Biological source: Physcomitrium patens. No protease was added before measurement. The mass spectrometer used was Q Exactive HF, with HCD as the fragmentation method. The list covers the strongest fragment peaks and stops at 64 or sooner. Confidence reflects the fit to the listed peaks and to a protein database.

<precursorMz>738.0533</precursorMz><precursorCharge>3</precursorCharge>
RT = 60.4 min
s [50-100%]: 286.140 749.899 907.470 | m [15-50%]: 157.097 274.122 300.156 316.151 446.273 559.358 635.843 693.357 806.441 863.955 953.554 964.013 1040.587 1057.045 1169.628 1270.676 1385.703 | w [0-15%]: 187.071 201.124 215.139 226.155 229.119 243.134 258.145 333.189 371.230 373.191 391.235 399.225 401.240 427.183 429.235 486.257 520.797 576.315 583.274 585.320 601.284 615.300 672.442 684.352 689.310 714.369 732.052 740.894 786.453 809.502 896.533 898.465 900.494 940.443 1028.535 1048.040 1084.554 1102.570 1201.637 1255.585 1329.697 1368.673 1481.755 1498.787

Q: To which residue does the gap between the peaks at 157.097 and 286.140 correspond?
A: Spacing 129.043 -> glutamate (E), residue mass 129.043.

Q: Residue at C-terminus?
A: G (glycine).

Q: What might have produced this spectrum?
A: VGELSDIIDTESGSHIILRTG
Chance of being right: 0.99

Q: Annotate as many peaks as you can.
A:
y17++ 907.470
y14++ 749.899
b3 286.140
y13++ 693.357
y16++ 863.955
y13 1385.703
y18++ 964.013
y20++ 1057.045
y15++ 806.441
y10 1040.587
y5 559.358
y12++ 635.843
b2 157.097
int(LSD) 316.151
y12 1270.676
int(GEL) 300.156
y4 446.273
y9 953.554
y11 1169.628
b4 399.225
y3 333.189
y14 1498.787
y6 672.442
y17-H2O++ 898.465
b6 601.284
a4 371.230
int(GE) 187.071
y7 809.502
int(LSDI) 429.235
a3 258.145
y14-H2O++ 740.894
y10++ 520.797
int(EL) 243.134
int(LS) 201.124
int(EL-CO) 215.139
y8 896.533
y19++ 1028.535
y13-NH3 1368.673
int(DI) 229.119
y20-H2O++ 1048.040
y11-H2O++ 576.315
b7 714.369
b6-H2O 583.274
y11++ 585.320
y13-H2O++ 684.352
y14-NH3 1481.755
parent-H2O+++ 732.052
b5 486.257

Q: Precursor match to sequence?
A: Theory gives m/z 738.0534; the error is then -0.1 ppm.

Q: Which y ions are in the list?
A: y3, y4, y5, y6, y7, y8, y9, y10, y11, y12, y13, y14, y15, y16, y17, y18, y19 and y20.

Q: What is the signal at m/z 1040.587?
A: At m/z 1040.587: y10, corresponding to the last 10 residues (SGSHIILRTG), charge 1+.